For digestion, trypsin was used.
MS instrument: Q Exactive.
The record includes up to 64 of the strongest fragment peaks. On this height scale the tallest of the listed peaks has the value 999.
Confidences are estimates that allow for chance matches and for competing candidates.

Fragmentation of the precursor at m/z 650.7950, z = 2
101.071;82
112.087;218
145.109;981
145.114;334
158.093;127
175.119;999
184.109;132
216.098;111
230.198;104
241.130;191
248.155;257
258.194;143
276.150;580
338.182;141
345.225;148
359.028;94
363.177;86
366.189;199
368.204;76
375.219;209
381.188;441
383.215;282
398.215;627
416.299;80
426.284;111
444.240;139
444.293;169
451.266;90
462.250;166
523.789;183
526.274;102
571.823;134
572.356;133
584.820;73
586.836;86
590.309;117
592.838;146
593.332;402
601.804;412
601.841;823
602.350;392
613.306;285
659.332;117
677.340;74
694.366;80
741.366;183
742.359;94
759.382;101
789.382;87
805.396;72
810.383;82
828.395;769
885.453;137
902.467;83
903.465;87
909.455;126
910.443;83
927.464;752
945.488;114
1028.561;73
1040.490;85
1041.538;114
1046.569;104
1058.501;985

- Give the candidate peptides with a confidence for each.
  1. [+144.1021]-MVSQSQPGS[+79.9663]R, 99%

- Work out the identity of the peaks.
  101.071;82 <immonium Q>
112.087;218 <immonium R-NH3>
145.109;981 <whole tag>
145.114;334 <?>
158.093;127 <y1-NH3>
175.119;999 <y1>
184.109;132 <?>
216.098;111 <internal SQ>
230.198;104 <?>
241.130;191 <?>
248.155;257 <a1>
258.194;143 <?>
276.150;580 <b1>
338.182;141 <?>
345.225;148 <?>
359.028;94 <?>
363.177;86 <?>
366.189;199 <?>
368.204;76 <?>
375.219;209 <b2>
381.188;441 <?>
383.215;282 <?>
398.215;627 <y4-H3PO4>
416.299;80 <?>
426.284;111 <?>
444.240;139 <b3-H2O>
444.293;169 <?>
451.266;90 <?>
462.250;166 <b3>
523.789;183 <?>
526.274;102 <y5-H3PO4>
571.823;134 <?>
572.356;133 <?>
584.820;73 <?>
586.836;86 <?>
590.309;117 <b4>
592.838;146 <?>
593.332;402 <?>
601.804;412 <precursor-H3PO4 2+>
601.841;823 <?>
602.350;392 <?>
613.306;285 <y6-H3PO4>
659.332;117 <b5-H2O>
677.340;74 <b5>
694.366;80 <?>
741.366;183 <y7-H3PO4>
742.359;94 <?>
759.382;101 <?>
789.382;87 <?>
805.396;72 <b6>
810.383;82 <?>
828.395;769 <y8-H3PO4>
885.453;137 <?>
902.467;83 <?>
903.465;87 <?>
909.455;126 <?>
910.443;83 <?>
927.464;752 <y9-H3PO4>
945.488;114 <?>
1028.561;73 <?>
1040.490;85 <?>
1041.538;114 <?>
1046.569;104 <?>
1058.501;985 <?>

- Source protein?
  CLIP-associating protein 2 (Clasp2, Q8BRT1), residues 457 to 466.

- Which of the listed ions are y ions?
  y1.

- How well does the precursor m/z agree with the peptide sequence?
  The error is -0.8 ppm, given a calculated m/z of 650.7955.

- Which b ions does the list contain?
  b1, b2, b3, b4, b5 and b6.